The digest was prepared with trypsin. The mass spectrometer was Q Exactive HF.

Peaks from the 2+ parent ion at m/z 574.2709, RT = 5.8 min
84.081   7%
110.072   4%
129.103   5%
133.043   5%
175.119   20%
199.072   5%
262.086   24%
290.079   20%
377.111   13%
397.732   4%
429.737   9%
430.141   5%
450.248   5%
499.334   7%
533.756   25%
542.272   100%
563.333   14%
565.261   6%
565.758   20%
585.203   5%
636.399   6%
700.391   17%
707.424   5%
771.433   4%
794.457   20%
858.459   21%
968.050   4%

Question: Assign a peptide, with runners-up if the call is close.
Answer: C(+57.02)ESAHLM(+15.99)KR, confident

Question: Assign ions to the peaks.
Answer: y1 175.119 | y3 450.248 | y4 563.333 | y5 700.391 | y6 771.433 | y7 858.459 | y7++ 429.737 | b2 290.079 | b3 377.111 | b5 585.203 | y4-CH4SO 499.334 | y6-CH4SO 707.424 | y7-CH4SO 794.457 | y7-CH4SO++ 397.732 | b4-H2O 430.141 | a1 133.043 | a2 262.086 | precursor-CH4SO++ 542.272 | precursor-H2O++ 565.261 | precursor-NH3++ 565.758 | Imm-K-NH3 84.081 | Imm-H 110.072

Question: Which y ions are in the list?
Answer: y1, y3, y4, y5, y6 and y7.

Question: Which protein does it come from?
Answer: Large ribosomal subunit protein eL24 (100118205, A0A7M7IWY5), residues 36 to 44.

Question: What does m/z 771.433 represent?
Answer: m/z 771.433: y6, the last 6 residues (AHLMKR), charge 1+.

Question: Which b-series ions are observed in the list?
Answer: b2, b3 and b5.